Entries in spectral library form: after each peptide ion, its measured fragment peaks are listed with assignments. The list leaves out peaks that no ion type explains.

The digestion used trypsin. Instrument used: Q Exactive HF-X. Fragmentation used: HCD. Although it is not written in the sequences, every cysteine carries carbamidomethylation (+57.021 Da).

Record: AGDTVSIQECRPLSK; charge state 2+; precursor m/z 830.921
129.066 4 b2
129.102 8 y1-H2O
147.113 6 y1
173.129 11 internal TV-CO
183.112 8 internal TV-H2O
201.123 8 internal TV
216.099 4 a3
217.083 5 internal DT
234.145 15 y2
244.093 17 b3
256.094 5 internal GDT-H2O
274.105 6 internal GDT
317.148 5 a4
327.129 31 b4-H2O
345.140 39 b4
416.214 19 a5
426.198 25 b5-H2O
444.211 15 b5
444.285 16 y4
513.231 11 b6-H2O
531.240 9 b6
600.387 8 y5
609.318 22 y10^2+
626.318 8 b7-H2O
658.855 11 y11^2+
709.376 15 y12^2+
760.414 21 y6
795.400 5 y14^2+
821.919 12 parent-H2O^2+
871.435 4 y7-H2O
889.453 29 y7
1000.489 10 y8-NH3
1017.515 63 y8
1130.599 28 y9
1199.612 5 y10-H2O
1200.606 10 y10-NH3
1217.628 100 y10
1316.705 12 y11
1427.705 6 b13
1514.746 4 b14
Match confidence: near certain

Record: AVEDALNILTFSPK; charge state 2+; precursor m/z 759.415
120.081 48 F immonium
129.103 29 y1-H2O
143.118 100 a2
147.113 14 y1
171.113 60 b2
185.129 6 internal AL
200.140 6 internal LN-CO
201.123 9 internal VE-CO
226.156 6 y2-H2O
228.134 10 internal LN
229.119 7 internal VE
244.166 30 y2
245.076 10 internal ED
298.103 9 internal EDA-H2O
300.155 11 b3
316.115 16 internal EDA
331.197 31 y3
415.182 13 b4
478.265 10 y4
486.217 10 b5
579.316 25 y5
692.399 34 y6
805.481 17 y7
826.432 5 b8
919.527 40 y8
1032.613 24 y9
1103.653 12 y10
1218.674 22 y11
1330.702 7 y12-NH3
1347.717 23 y12
Match confidence: near certain